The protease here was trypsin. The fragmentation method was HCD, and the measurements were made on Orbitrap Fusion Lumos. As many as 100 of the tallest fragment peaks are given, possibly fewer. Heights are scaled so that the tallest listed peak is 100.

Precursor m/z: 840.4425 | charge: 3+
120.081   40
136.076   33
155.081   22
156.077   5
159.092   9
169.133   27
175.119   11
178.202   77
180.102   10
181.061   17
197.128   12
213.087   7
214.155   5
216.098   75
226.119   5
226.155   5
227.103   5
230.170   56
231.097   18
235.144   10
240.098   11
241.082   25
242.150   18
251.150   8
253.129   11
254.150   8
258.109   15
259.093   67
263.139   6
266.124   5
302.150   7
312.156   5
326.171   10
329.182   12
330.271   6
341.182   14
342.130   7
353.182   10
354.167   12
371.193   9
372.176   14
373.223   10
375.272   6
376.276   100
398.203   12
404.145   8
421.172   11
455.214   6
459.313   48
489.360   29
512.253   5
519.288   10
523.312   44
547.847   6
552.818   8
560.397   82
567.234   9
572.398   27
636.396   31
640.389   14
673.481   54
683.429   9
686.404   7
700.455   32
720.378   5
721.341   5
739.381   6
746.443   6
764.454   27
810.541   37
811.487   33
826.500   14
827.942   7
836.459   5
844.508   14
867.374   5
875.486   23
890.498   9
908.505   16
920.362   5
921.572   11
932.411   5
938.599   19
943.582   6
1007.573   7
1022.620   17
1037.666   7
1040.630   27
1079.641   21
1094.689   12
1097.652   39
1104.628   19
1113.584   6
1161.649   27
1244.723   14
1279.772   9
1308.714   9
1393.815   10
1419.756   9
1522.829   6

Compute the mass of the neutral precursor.
Evaluating 3 × (m/z − 1.00728) gives 2518.306 Da.

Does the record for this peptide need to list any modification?
Yes, report a TMT 6/10/11-plex tag on K21.

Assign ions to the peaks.
y_1 (376.28); y_3 (560.40); b_2 (216.10); intact tag (230.17); y_4 (673.48); y_5 (810.54); Y immonium (136.08); y_2 (489.36); y_6 (938.60); y_11(2+) (640.39); b_3 (329.18); y_8 (1094.69); y_6-17 (921.57); int. QEY (421.17); int. IQE-18 (353.18); y_12 (1393.82); int. IQE (371.19); y_11 (1279.77); y_7 (1037.67); y_14-17(2+) (827.94); y_8(2+) (547.85); b_3-17 (312.16); y_14(2+) (836.46)

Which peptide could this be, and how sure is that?
- SQIQEYVDYNGGAGVQHIALK[TMT6plex] - firm